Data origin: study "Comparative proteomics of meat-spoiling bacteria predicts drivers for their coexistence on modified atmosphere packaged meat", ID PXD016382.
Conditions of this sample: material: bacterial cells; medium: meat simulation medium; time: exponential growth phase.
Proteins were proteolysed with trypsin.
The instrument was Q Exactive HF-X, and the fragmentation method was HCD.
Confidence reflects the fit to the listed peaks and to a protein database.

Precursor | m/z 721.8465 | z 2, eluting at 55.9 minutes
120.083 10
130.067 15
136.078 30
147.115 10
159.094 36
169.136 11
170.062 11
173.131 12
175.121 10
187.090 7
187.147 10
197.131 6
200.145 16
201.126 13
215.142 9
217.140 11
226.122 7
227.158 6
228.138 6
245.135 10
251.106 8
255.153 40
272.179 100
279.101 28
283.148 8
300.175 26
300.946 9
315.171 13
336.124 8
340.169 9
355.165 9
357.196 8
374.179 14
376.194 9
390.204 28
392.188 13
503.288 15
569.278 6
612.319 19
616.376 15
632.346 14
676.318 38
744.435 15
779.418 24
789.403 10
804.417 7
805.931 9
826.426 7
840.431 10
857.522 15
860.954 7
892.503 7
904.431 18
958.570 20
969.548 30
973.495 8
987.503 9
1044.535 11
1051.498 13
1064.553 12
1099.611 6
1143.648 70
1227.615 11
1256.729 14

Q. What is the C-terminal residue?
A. It is arginine (R).

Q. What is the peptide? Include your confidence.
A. YDLFDLPM(+15.99)AGER
Chance of being right: 0.99
Not ruled out: none close

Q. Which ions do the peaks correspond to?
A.
- Imm-F, 120.083
- Imm-Y, 136.078
- y1, 175.121
- a2, 251.106
- b2, 279.101
- b3-H2O, 374.179
- b3, 392.188
- y6-CH4SO, 612.319
- y6, 676.318
- y7, 789.403
- y8-CH4SO, 840.431
- y8, 904.431
- y9-CH4SO, 987.503
- y9, 1051.498
Likely also present: LTYGDIFGSEALR (2+, m/z 721.38): b2 215.142, y6 632.346, y7 779.418, y8 892.503, y10 1064.553, y11 1227.615